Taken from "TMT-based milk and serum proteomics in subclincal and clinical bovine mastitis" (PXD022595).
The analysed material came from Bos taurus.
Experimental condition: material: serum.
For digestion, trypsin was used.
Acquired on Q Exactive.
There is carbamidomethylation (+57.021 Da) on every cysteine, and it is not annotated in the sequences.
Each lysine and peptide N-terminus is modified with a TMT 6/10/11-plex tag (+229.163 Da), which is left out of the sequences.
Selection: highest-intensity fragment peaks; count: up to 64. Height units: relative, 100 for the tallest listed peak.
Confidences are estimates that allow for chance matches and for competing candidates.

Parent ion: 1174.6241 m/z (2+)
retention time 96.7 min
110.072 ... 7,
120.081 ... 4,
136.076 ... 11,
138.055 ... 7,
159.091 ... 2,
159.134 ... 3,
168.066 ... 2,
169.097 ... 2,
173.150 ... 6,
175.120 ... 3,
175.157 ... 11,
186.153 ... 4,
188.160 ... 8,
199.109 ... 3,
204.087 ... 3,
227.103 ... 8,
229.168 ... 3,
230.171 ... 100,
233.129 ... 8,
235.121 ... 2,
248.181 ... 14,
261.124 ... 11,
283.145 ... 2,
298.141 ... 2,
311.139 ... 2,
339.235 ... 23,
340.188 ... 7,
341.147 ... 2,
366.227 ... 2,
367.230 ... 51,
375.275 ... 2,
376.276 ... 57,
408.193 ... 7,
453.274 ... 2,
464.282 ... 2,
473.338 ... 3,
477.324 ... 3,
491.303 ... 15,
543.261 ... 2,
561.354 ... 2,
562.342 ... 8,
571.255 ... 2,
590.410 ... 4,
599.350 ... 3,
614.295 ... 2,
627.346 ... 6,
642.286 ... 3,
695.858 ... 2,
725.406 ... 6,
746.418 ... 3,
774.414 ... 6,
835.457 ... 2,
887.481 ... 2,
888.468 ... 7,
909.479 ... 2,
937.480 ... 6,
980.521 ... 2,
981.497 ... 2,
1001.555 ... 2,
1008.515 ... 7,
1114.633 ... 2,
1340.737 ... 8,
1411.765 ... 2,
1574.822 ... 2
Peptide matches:
- HPYFYAPELLYYAN(+0.98)K (99%)
Modified residues: deamidation on N14
Formula: C110[13C]8H164N20[15N]2O28
Calculated mass: 2347.2295 Da
Precursor error: +1.8 ppm
Intensity explained: 80%
Bonds covered: 13 of 14
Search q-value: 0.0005
Species: Bos taurus
Order taken from the database: P7-E8
Identified fragments:
110.072 ... 7 (H immonium),
120.081 ... 4 (F immonium),
136.076 ... 11 (Y immonium),
138.055 ... 7 (?),
159.091 ... 2 (?),
159.134 ... 3 (?),
168.066 ... 2 (?),
169.097 ... 2 (int. AP),
173.150 ... 6 (?),
175.120 ... 3 (?),
175.157 ... 11 (?),
186.153 ... 4 (?),
188.160 ... 8 (?),
199.109 ... 3 (int. PE-CO),
204.087 ... 3 (?),
227.103 ... 8 (int. PE),
229.168 ... 3 (?),
230.171 ... 100 (cleaved tag),
233.129 ... 8 (int. PY-CO),
235.121 ... 2 (?),
248.181 ... 14 (?),
261.124 ... 11 (int. PY),
283.145 ... 2 (int. YF-CO),
298.141 ... 2 (int. APE),
311.139 ... 2 (int. YF),
339.235 ... 23 (a1),
340.188 ... 7 (int. PEL),
341.147 ... 2 (?),
366.227 ... 2 (?),
367.230 ... 51 (b1),
375.275 ... 2 (?),
376.276 ... 57 (y1),
408.193 ... 7 (int. PYF),
453.274 ... 2 (int. PELL),
464.282 ... 2 (b2),
473.338 ... 3 (?),
477.324 ... 3 (?),
491.303 ... 15 (y2),
543.261 ... 2 (?),
561.354 ... 2 (?),
562.342 ... 8 (y3),
571.255 ... 2 (int. PYFY),
590.410 ... 4 (?),
599.350 ... 3 (a3),
614.295 ... 2 (?),
627.346 ... 6 (b3),
642.286 ... 3 (?),
695.858 ... 2 (?),
725.406 ... 6 (y4),
746.418 ... 3 (a4),
774.414 ... 6 (b4),
835.457 ... 2 (?),
887.481 ... 2 (?),
888.468 ... 7 (y5),
909.479 ... 2 (a5),
937.480 ... 6 (b5),
980.521 ... 2 (a6),
981.497 ... 2 (?),
1001.555 ... 2 (y6),
1008.515 ... 7 (b6),
1114.633 ... 2 (y7),
1340.737 ... 8 (y9),
1411.765 ... 2 (y10),
1574.822 ... 2 (y11)